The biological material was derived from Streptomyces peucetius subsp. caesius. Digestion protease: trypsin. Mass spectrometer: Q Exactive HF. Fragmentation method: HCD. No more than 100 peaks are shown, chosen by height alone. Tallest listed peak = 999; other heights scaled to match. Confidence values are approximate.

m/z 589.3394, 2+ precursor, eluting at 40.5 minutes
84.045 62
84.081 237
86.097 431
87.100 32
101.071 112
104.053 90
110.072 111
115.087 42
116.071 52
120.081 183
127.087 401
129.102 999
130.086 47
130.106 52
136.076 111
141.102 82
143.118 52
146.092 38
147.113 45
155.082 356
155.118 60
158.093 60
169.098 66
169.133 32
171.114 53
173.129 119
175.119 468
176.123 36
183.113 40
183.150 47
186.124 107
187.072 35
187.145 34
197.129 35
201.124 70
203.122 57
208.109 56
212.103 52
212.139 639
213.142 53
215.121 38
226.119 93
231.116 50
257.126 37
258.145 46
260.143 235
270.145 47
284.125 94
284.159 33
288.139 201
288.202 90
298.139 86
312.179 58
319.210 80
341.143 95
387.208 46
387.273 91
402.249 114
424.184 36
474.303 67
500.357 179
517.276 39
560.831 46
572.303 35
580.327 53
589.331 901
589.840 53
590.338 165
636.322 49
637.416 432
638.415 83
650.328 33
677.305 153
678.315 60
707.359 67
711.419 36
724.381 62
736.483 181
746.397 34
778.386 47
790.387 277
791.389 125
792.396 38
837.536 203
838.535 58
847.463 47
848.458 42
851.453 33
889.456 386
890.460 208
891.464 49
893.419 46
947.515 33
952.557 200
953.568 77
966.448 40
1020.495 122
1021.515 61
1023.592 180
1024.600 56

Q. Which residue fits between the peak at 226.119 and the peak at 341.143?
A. For a gap of 115.024, the match is aspartate (D), with residue mass 115.027.

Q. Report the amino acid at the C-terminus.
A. Arginine, i.e. R.

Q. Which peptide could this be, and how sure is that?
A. GPADTVHLVLR (0.99)

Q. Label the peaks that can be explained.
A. 175.119 y1, 637.416 y5, 86.097 L/I immonium, 127.087 a2, 155.082 b2, 837.536 y7, 952.557 y8, 736.483 y6, 1023.592 y9, 500.357 y4, 110.072 H immonium, 341.143 b4, 284.125 internal-PAD, 226.119 b3, 387.273 y3, 288.202 y2, 638.415 y5 iso1, 319.210 y5^2, 953.568 y8 iso1, 158.093 y1-NH3, 838.535 y7 iso1, 208.109 b3-H2O, 1024.600 y9 iso1, 580.327 parent-H2O^2, 387.208 b8-H2O^2, 560.831 y10^2, 176.123 y1 iso1, 424.184 b5-H2O, 87.100 L/I immonium iso1